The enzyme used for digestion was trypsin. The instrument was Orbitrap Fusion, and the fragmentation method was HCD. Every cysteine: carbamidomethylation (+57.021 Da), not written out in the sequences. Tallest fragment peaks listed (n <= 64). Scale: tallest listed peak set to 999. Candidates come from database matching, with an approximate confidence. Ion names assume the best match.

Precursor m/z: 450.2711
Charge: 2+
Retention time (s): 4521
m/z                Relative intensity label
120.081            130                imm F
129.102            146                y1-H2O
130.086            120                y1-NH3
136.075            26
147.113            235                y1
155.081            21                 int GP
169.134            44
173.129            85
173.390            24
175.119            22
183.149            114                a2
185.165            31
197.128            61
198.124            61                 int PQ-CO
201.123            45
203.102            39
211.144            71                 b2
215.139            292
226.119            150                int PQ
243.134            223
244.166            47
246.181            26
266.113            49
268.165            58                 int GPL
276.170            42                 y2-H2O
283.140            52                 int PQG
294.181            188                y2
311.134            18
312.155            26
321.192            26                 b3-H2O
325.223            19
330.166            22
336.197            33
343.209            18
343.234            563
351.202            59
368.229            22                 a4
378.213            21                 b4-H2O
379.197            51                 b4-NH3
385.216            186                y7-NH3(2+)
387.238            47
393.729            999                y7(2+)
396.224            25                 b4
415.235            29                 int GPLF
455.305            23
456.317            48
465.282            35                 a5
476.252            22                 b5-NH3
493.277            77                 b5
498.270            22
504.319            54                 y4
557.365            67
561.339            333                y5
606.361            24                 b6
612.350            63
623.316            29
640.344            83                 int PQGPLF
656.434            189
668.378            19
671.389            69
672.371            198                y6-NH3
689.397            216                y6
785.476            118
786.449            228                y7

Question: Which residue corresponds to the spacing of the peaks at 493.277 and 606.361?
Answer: Delta = 113.084; match: leucine or isoleucine (L/I) (residue mass 113.084).

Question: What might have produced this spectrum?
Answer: LPQGPLFK (very strong)